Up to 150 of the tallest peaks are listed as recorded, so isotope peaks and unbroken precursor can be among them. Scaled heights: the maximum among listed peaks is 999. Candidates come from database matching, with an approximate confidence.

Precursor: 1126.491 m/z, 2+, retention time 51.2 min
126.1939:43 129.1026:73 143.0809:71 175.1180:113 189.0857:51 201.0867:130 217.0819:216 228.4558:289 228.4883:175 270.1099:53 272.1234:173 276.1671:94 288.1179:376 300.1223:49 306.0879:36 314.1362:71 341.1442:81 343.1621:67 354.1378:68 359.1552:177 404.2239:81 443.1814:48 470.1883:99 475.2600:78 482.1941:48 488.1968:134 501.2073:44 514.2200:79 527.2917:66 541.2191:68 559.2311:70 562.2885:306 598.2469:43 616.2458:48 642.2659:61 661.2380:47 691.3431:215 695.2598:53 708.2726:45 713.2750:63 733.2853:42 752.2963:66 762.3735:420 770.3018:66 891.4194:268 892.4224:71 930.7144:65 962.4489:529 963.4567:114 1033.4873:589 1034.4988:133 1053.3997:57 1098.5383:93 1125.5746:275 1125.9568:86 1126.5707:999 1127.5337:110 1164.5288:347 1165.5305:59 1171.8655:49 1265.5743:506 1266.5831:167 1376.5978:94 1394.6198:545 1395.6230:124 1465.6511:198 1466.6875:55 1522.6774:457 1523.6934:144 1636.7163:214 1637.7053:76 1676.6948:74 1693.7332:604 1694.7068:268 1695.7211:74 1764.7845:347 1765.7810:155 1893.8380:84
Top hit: SEAAEAGNGAETMAAEAESAQTR - 99%
Elemental formula: C87H142N28O40S; Calculated monoisotopic mass: 2250.9659 Da; Matched intensity: 71%; Bond coverage: 21 of 22; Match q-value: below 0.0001; Measured neutral mass: 2250.967 Da; Stretches of unproven order: S1-E2
Peaks accounted for: y1 (175.1180), y2 (276.1671), y3 (404.2239), y4 (475.2600), y5 (562.2885), y6 (691.3431), y7 (762.3735), y8 (891.4194), y9 (962.4489), y10 (1033.4873), y11 (1164.5288), y12 (1265.5743), y13 (1394.6198), y14 (1465.6511), y15 (1522.6774), y16 (1636.7163), y17 (1693.7332), y18 (1764.7845), y19 (1893.8380), b2 (217.0819), b3 (288.1179), b4 (359.1552), b5 (488.1968), b6 (559.2311), y13-H2O (1376.5978), y17-NH3 (1676.6948), b3-H2O (270.1099), b4-H2O (341.1442), b5-H2O (470.1883), b6-H2O (541.2191), b7-H2O (598.2469), b8-NH3 (713.2750), b9-NH3 (770.3018), a2 (189.0857), int AA (143.0809), int EA (201.0867), int EAA (272.1234), int AAEA (343.1621), y8+i (892.4224), y9+i (963.4567), y10+i (1034.4988), y11+i (1165.5305), y12+i (1266.5831), y13+i (1395.6230), y15+i (1523.6934), y18+i (1765.7810)

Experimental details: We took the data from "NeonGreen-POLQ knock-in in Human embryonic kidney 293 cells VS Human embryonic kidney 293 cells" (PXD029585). This sample is of Homo sapiens origin. The proteins were cleaved with trypsin. Instrument: Orbitrap Exploris 480; fragmentation: HCD.